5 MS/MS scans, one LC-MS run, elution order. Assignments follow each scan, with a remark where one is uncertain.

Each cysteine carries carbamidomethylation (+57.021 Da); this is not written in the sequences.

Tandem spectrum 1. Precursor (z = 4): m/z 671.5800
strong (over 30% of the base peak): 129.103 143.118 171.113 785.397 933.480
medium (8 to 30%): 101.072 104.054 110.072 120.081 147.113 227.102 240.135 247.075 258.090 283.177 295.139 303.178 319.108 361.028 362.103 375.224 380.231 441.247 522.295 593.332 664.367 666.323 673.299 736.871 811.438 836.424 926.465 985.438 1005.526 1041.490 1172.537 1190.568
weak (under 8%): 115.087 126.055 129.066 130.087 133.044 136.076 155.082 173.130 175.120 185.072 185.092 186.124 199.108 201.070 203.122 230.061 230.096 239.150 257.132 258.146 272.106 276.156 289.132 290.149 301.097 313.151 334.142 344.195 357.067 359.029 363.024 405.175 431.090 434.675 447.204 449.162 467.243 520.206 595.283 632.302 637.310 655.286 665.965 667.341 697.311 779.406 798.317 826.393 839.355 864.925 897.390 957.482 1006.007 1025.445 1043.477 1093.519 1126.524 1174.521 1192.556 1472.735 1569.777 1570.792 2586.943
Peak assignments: 175.120: y1, 303.178: y2, 595.283: y4, 666.323: y5, 779.406: y6, 836.424: y7, 933.480: y8, 467.243: y8++, 1093.519: y9, 1190.568: y10, 1472.735: y13, 736.871: y13++, 1569.777: y14, 785.397: y14++, 957.482: y17++, 1006.007: y18++, 289.132: b2, 447.204: b4, 673.299: b6, 1172.537: y10-H2O, 272.106: b2-NH3, 655.286: b6-H2O, 283.177: int(PGK), 301.097: int(CSA-H2O), 319.108: int(CSA), 380.231: int(KPPG), 637.310: int(PPGKPC), 101.072: imm(Q), 133.044: imm(C(cam)), 136.076: imm(Y), 1570.792: y14 M+1
Peptide: KCSAPEPSQ(+0.98)KPPGKPCPGLAYEQR (95%)

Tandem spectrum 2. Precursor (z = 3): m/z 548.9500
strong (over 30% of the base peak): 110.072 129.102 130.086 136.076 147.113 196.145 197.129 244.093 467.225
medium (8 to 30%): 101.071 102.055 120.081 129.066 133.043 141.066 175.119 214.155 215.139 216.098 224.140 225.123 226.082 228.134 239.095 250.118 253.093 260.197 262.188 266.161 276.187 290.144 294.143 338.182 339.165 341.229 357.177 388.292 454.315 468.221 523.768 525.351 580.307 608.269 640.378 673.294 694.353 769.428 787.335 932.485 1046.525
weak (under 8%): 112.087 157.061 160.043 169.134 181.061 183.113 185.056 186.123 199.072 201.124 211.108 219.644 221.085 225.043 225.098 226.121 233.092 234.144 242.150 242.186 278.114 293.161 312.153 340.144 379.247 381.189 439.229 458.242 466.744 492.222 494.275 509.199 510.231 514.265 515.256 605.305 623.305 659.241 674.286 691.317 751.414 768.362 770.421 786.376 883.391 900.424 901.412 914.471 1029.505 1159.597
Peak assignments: 147.113: y1, 260.197: y2, 388.292: y3, 525.351: y4, 640.378: y5, 769.428: y6, 932.485: y7, 466.744: y7++, 1046.525: y8, 523.768: y8++, 580.307: y9++, 242.150: b2, 129.102: y1-H2O, 130.086: y1-NH3, 242.186: y2-H2O, 751.414: y6-H2O, 914.471: y7-H2O, 1029.505: y8-NH3, 515.256: y8-NH3++, 224.140: b2-H2O, 225.123: b2-NH3, 338.182: b3-H2O, 339.165: b3-NH3, 467.225: b4-H2O, 694.353: b6-H2O, 101.071: a1, 214.155: a2, 216.098: int(NE-CO), 225.098: int(DH-CO), 226.082: int(NE-H2O), 228.134: int(LN), 244.093: int(NE), 250.118: int(NY-CO), 253.093: int(DH), 266.161: int(HK), 278.114: int(NY), 357.177: int(LNE), 379.247: int(HKL), 381.189: int(DHK), 494.275: int(DHKL), 510.231: int(EDHK), 102.055: imm(E), 110.072: imm(H), 136.076: imm(Y)
Peptide: QLNEINYEDHKLK as its M+1 isotope (90%)

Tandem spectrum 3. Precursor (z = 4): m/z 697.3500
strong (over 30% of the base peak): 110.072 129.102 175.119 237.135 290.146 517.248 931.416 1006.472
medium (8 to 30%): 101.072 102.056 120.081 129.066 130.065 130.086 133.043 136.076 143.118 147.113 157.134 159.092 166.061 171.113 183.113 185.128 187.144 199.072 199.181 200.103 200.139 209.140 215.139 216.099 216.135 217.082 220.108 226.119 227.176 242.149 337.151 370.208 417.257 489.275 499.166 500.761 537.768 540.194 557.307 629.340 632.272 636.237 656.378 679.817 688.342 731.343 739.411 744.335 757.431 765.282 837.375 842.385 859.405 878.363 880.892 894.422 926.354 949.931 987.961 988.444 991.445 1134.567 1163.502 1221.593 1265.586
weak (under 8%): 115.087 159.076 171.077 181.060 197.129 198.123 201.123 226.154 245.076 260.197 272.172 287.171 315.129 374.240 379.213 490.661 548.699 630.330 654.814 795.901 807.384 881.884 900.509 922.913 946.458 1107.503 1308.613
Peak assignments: 175.119: y1, 517.248: y4, 632.272: y5, 731.343: y6, 859.405: y7, 1006.472: y8, 1134.567: y9, 1221.593: y10, 1308.613: y11, 654.814: y11++, 807.384: y14++, 894.422: y16++, 159.076: b2, 287.171: b3, 557.307: b6, 656.378: b7, 757.431: b8, 379.213: b8++, 842.385: y7-NH3, 988.444: y8-H2O, 949.931: y17-H2O++, 739.411: b8-H2O, 370.208: b8-H2O++, 101.072: imm(Q), 120.081: imm(F)
Peptide: TGKAAQVTIQ(+0.98)SSGTFSSKFQVDNNNR (50%); alternatively TGKAAQVTIQSSGTFSSKFQVDNNNR as its M+1 isotope (50%)
A deamidated peptide is hard to tell from a heavier isotope of the unmodified one.

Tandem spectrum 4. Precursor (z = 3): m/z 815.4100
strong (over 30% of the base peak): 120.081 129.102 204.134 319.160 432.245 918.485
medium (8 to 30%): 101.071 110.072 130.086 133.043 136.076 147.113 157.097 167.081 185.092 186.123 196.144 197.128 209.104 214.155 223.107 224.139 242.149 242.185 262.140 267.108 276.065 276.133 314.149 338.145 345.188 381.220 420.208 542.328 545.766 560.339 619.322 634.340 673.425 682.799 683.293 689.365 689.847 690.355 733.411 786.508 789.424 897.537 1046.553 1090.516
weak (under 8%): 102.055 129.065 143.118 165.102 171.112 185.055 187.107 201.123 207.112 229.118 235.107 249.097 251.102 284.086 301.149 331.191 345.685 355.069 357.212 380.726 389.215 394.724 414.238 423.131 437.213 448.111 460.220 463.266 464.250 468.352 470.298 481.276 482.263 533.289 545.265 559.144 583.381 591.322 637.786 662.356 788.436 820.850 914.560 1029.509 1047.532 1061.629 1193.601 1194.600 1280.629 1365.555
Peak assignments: 147.113: y1, 204.134: y2, 319.160: y3, 432.245: y4, 560.339: y5, 673.425: y6, 786.508: y7, 914.560: y8, 1061.629: y9, 242.149: b2, 129.102: y1-H2O, 130.086: y1-NH3, 186.123: y2-H2O, 187.107: y2-NH3, 301.149: y3-H2O, 414.238: y4-H2O, 542.328: y5-H2O, 897.537: y8-NH3, 224.139: b2-H2O, 481.276: b4-H2O, 482.263: b4-NH3, 619.322: b5-NH3, 689.365: b6-H2O, 690.355: b6-NH3, 345.188: b6-H2O++, 345.685: b6-NH3++, 788.436: b7-H2O, 789.424: b7-NH3, 394.724: b7-H2O++, 1090.516: b10-NH3, 545.265: b10-H2O++, 545.766: b10-NH3++, 682.799: b12-H2O++, 683.293: b12-NH3++, 820.850: b14-NH3++, 101.071: a1, 214.155: a2, 143.118: int(AV-CO), 171.112: int(AV), 201.123: int(VE-CO), 209.104: int(HA), 229.118: int(VE), 242.185: int(LK), 249.097: int(EH-H2O), 267.108: int(EH), 276.065: int(DC), 276.133: int(FQ), 338.145: int(EHA), 357.212: int(KLD), 389.215: int(FQL), 423.131: int(CDF), 437.213: int(EHAV), 448.111: int(GDCD), 468.352: int(LLKL), 470.298: int(LKLD), 102.055: imm(E), 110.072: imm(H), 120.081: imm(F), 133.043: imm(C(cam))
Peptide: QLKEHAVEGDCDFQLLKLDGK as its M+1 isotope (85%); alternatively QLKEHAVEGDCDFQ(+0.98)LLKLDGK (5%)
A deamidated peptide is hard to tell from a heavier isotope of the unmodified one.

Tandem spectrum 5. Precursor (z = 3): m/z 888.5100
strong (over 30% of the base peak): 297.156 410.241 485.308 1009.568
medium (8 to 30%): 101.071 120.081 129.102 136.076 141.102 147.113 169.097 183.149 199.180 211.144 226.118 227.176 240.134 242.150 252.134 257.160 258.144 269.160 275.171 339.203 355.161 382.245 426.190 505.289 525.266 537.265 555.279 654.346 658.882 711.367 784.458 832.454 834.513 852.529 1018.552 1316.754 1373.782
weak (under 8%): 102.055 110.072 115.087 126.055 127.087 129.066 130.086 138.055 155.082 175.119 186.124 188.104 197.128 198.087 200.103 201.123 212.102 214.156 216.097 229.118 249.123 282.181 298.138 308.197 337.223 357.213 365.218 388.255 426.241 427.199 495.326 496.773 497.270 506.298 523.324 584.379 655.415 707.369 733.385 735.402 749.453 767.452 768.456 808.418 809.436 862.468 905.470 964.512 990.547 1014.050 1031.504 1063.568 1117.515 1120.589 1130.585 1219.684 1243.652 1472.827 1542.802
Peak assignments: 147.113: y1, 275.171: y2, 388.255: y3, 485.308: y4, 584.379: y5, 655.415: y6, 784.458: y7, 1009.568: y9, 505.289: y9++, 1316.754: y12, 658.882: y12++, 1373.782: y13, 1014.050: y19++, 227.176: b2, 523.324: b5, 129.102: y1-H2O, 130.086: y1-NH3, 257.160: y2-H2O, 258.144: y2-NH3, 496.773: y9-NH3++, 506.298: b5-NH3, 199.180: a2, 495.326: a5, 252.134: int(GPP), 282.181: int(LPA), 297.156: int(PAQ), 298.138: int(PAE), 308.197: int(PPL), 339.203: int(QLP), 355.161: int(PQE), 357.213: int(KEV), 365.218: int(GPPL), 410.241: int(LPAQ), 525.266: int(PQEAV), 555.279: int(PAEKE), 654.346: int(PAEKEV), 101.071: imm(Q), 102.055: imm(E), 497.270: y9-NH3++ M+1
Peptide: LLPAQLPAEKEVGPPLPQEAVPLQK as its M+1 isotope (90%)

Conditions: The specimen is from Homo sapiens. The study maps proteome changes in primary human peripheral blood mononuclear cells after inflammatory stimulation and after additional dexamethasone treatment. This dataset holds the secreted proteins (culture supernatant) of stimulated, dexamethasone-treated cells from three donors, each measured twice. Conditions of this sample: material: PBMC culture supernatant; treatment: inflammatory stimulation plus dexamethasone; method: Q Exactive LC-MS/MS. The peptides come from proteins digested with trypsin. Fragmentation was carried out by HCD.